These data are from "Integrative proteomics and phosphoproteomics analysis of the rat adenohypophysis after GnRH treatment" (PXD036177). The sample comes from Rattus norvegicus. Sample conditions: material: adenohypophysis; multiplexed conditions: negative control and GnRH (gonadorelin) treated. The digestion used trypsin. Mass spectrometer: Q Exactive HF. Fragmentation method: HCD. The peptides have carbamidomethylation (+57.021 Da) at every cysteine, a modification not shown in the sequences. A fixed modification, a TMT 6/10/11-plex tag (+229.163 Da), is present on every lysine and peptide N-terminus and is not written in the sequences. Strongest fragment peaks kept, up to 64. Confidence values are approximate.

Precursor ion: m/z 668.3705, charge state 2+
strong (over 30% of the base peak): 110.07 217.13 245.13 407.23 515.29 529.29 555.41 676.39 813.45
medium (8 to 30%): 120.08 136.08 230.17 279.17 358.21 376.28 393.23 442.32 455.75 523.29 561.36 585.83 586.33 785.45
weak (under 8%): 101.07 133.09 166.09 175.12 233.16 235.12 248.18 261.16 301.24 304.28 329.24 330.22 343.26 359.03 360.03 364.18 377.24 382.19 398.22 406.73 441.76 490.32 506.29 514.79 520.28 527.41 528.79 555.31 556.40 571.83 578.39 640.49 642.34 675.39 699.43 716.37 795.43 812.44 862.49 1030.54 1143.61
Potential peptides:
- FLADHPFLF - 99%
PTMs: only the fixed ones
Formula: C65[13C]4H95N12[15N]O14
Calculated mass: 1334.7226 Da
Error: +2.9 ppm
Explained intensity: 70%
Cleavages seen: 8 of 8
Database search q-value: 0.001
From protein: Serpin B6 (Serpinb6a, A0ABK0LM84)
Protein positions: 416-424
Protein's organism: Rattus norvegicus
Neutral mass: 1334.726 Da
Cleavage: one end was not made by the enzyme
Order taken from the database: none
Fragment annotation: 166.09: y1, 279.17: y2, 523.29: y4, 377.24: b1, 490.32: b2, 561.36: b3, 676.39: b4, 813.45: b5, 407.23: b5^2+, 455.75: b6^2+, 529.29: b7^2+, 585.83: b8^2+, 261.16: y2-H2O, 795.43: b5-H2O, 398.22: b5-H2O^2+, 520.28: b7-H2O^2+, 785.45: a5, 217.13: int(PF-CO), 235.12: int(HP), 245.13: int(PF), 358.21: int(PFL), 382.19: int(HPF), 110.07: immonium H, 120.08: immonium F, 230.17: cleaved tag, 586.33: b8^2+ isotope